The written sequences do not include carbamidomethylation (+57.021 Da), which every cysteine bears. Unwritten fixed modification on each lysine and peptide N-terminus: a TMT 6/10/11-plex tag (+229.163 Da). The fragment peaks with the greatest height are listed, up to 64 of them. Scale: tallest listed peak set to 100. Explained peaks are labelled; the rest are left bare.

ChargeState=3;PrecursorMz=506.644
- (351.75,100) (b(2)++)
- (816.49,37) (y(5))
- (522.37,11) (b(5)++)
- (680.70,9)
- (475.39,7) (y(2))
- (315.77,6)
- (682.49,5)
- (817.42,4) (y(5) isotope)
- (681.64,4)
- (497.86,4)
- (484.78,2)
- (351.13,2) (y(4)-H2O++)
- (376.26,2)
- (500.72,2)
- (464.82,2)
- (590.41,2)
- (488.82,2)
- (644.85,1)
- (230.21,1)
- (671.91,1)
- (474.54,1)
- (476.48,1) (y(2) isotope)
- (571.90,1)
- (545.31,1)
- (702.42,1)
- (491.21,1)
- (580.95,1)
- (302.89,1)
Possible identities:
* KDPEDVK: fairly confident, 95%
Share of listed intensity explained: 76%; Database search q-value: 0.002; Protein's organism: Homo sapiens; Observed mass: 1516.910 Da; Residues whose order the peaks leave open: K1-D2, P3-D5, V6-K7

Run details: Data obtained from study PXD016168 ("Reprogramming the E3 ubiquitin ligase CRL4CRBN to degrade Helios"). Organism: Homo sapiens. The sample: run type: fraction series; strain: Jurkat; material: cells; health: T-cell acute lymphoblastic leukemia cell line; time: 4 hours; tmt channels: vehicle (DMSO) x3, ALV1 1 µM, ALV2 1 µM; fraction: 7. Proteins were proteolysed with trypsin. Instrument: Orbitrap Fusion Lumos; fragmentation: CID. MS2 resolution: low (0.5 m/z tolerance).